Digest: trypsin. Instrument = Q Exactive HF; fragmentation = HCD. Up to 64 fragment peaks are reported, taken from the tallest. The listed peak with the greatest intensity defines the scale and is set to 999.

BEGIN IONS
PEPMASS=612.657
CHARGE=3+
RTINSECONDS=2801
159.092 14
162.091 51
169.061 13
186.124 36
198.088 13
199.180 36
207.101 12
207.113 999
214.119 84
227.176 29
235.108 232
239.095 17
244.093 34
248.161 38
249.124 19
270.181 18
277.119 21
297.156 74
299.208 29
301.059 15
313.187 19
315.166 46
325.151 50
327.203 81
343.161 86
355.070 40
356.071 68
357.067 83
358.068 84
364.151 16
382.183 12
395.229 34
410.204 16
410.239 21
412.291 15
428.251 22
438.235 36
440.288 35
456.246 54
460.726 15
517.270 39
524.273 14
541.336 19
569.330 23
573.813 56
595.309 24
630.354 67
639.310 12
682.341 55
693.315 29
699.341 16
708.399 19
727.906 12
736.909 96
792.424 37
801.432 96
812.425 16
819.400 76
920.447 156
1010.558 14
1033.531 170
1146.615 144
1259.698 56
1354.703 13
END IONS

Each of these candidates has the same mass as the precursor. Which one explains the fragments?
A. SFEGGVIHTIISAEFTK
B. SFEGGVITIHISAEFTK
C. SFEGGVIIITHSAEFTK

(C)

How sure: confident
Peak assignments:
248.161	y2
395.229	y3
524.273	y4
595.309	y5
682.341	y6
819.400	y7
410.204	y7(2+)
920.447	y8
460.726	y8(2+)
1033.531	y9
517.270	y9(2+)
1146.615	y10
573.813	y10(2+)
1259.698	y11
630.354	y11(2+)
708.399	y13(2+)
736.909	y14(2+)
801.432	y15(2+)
235.108	b2
364.151	b3
727.906	y14-18(2+)
792.424	y15-18(2+)
207.113	a2
199.180	int II-28
214.119	int GGV
227.176	int II
244.093	int EGG
249.124	int FT
270.181	int GVI
277.119	int FE
327.203	int GGVI
343.161	int EGGV